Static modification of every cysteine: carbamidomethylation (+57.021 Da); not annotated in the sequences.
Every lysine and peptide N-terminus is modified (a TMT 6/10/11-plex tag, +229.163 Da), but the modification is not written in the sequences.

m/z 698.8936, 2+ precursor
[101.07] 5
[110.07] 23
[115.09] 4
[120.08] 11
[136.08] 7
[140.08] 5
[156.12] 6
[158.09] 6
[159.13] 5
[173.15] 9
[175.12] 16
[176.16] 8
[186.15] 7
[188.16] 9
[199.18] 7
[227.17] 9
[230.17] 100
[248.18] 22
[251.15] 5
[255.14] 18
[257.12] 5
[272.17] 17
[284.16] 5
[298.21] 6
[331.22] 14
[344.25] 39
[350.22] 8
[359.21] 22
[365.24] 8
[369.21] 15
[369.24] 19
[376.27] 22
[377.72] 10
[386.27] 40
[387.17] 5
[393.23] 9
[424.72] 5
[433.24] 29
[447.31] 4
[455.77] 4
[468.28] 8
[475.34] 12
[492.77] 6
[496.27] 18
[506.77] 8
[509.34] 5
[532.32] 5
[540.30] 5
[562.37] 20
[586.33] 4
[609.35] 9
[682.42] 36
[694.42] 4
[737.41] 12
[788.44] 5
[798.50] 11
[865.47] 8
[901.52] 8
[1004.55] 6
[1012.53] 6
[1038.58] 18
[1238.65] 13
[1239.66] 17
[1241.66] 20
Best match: EHLQQFLPR
Confidence: confident, 99%
Alternatives: none
Modified residues: only the fixed ones; Molecular formula: C61[13C]4H102N17[15N]O16; Theoretical neutral mass: 1395.7826 Da; Mass error: -7.1 ppm; Explained intensity: 46%; Bond coverage: 8 of 8; Protein: Nuclear factor related to kappa-B-binding protein (Nfrkb, Q6PIJ4); Position in protein: 68-76; Neutral mass: 1395.773 Da
Peaks accounted for: 101.07: imm Q | 110.07: imm H | 120.08: imm F | 158.09: y1-17 | 175.12: y1 | 230.17: cleaved tag | 255.14: y2-17 | 272.17: y2 | 331.22: a1 | 359.21: b1 | 369.21: b4^2+ | 424.72: b5-17^2+ | 433.24: b5^2+ | 468.28: a2 | 496.27: b2 | 506.77: b6^2+ | 532.32: y4 | 609.35: b3 | 737.41: b4 | 788.44: y6 | 865.47: b5 | 901.52: y7 | 1012.53: b6 | 1038.58: y8

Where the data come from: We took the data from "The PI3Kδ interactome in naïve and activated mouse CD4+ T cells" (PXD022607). Species: Mus musculus. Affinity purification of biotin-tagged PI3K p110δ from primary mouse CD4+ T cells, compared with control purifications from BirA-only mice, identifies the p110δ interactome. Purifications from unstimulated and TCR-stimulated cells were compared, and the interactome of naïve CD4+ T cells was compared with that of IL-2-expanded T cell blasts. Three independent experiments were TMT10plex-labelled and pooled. Recorded for this sample: material: CD4+ T cell blasts; extract: streptavidin affinity purification; mixed: p110δ-AviTag vs control pull-down, unstimulated vs TCR-stimulated. Cleaved with trypsin. Tandem mass spectra were obtained on Q Exactive Plus by means of HCD fragmentation.